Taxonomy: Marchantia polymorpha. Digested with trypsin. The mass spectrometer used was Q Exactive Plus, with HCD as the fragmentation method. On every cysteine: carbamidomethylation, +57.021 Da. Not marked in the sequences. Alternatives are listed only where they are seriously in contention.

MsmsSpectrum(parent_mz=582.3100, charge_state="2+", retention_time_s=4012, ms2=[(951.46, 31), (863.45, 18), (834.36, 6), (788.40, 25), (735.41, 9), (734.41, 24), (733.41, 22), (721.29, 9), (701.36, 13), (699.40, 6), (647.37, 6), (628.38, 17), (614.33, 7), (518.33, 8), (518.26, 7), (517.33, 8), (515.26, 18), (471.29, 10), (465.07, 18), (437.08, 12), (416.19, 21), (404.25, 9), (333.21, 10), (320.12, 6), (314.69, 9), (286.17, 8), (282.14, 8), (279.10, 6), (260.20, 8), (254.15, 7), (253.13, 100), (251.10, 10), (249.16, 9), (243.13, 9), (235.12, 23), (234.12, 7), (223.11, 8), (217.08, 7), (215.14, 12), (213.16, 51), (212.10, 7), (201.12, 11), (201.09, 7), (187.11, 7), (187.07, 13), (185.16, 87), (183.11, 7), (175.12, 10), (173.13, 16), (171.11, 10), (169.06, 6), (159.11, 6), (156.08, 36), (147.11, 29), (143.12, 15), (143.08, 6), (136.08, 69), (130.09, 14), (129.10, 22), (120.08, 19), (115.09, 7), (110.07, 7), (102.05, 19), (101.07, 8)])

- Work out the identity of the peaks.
  y2 253.13 | a2 185.16 | immonium Y 136.08 | b2 213.16 | y1 156.08 | y8 951.46 | y7 788.40 | y2-H2O 235.12 | y3 416.19 | y4 515.26 | y6 701.36 | internal-YS 251.10 | internal-YS-CO 223.11 | internal-SVV 286.17 | immonium H 110.07 | internal-SV 187.11 | y5 614.33 | internal-SV-CO 159.11

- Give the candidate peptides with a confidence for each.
  VLYSSVVYPH (0.99)

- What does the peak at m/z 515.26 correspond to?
  m/z 515.26 is assigned as y4, that is, the last 4 residues (VYPH), charge 1+.

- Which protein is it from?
  inorganic diphosphatase (AXG93_638s1290, A0A176W6A7), residues 282 to 291 (other genes whose proteins hold it: 3).

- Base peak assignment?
  The signal at m/z 253.13 is annotated y2: the last 2 residues (PH), charge 1+.

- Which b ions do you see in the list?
  b2.